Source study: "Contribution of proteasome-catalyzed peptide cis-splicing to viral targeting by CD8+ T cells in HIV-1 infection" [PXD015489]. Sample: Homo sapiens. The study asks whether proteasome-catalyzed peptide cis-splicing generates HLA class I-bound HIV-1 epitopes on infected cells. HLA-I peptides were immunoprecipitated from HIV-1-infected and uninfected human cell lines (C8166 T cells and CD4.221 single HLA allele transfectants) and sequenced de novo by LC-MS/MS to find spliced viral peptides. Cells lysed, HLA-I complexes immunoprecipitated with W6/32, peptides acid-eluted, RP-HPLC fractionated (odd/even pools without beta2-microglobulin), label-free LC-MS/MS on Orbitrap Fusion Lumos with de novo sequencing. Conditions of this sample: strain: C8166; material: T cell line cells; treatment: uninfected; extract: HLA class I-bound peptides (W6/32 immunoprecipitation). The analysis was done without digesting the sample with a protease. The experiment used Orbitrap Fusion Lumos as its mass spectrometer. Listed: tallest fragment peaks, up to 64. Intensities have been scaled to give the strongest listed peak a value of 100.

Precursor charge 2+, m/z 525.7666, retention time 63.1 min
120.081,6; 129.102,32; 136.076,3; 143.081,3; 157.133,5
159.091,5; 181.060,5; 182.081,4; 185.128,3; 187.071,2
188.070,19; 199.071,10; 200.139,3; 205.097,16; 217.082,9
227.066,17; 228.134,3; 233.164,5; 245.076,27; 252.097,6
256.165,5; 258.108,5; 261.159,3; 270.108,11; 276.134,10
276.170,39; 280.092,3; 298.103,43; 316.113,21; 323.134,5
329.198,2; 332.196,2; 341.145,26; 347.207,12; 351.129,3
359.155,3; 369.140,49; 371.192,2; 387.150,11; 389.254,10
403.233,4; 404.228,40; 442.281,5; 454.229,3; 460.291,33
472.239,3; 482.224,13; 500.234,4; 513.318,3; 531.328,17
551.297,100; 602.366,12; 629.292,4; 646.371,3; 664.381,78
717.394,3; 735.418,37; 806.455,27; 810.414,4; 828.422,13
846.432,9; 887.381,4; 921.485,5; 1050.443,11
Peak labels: 551.30 is y_4, 664.38 is y_5, 369.14 is b_4-H2O, 298.10 is b_3-H2O, 404.23 is y_3, 276.17 is internal FK, 735.42 is y_6, 460.29 is internal ALFK, 806.46 is y_7, 245.08 is b_2, 316.11 is b_3, 227.07 is b_2-H2O, 205.10 is y_1, 828.42 is b_8-H2O, 482.22 is b_5-H2O, 347.21 is internal FKA, 387.15 is b_4, 276.13 is y_2, 389.25 is internal LFK, 217.08 is a_2, 846.43 is b_8, 120.08 is immonium F, 159.09 is immonium W, 233.16 is internal LF-CO, 258.11 is internal DAA, 921.49 is y_8, 157.13 is internal AL-CO, 256.17 is internal AAL, 629.29 is b_6-H2O, 500.23 is b_5, 403.23 is internal AALF, 185.13 is internal AL, 472.24 is a_5, 261.16 is internal LF, 143.08 is internal AA, 200.14 is internal KA, 359.16 is a_4, 332.20 is internal ALF, 187.07 is internal DA, 371.19 is internal DAAL
Putative IDs:
* EDAALFKAW, probability 0.99
PTMs: none | Elemental formula: C50H71N11O14 | Error: +0.4 ppm | Cleavages seen: 8 of 8 | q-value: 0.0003 | From protein: Interferon regulatory factor 4 (IRF4, Q15306) | Protein positions: 66-74 | Species: Homo sapiens | Residues whose order the peaks leave open: none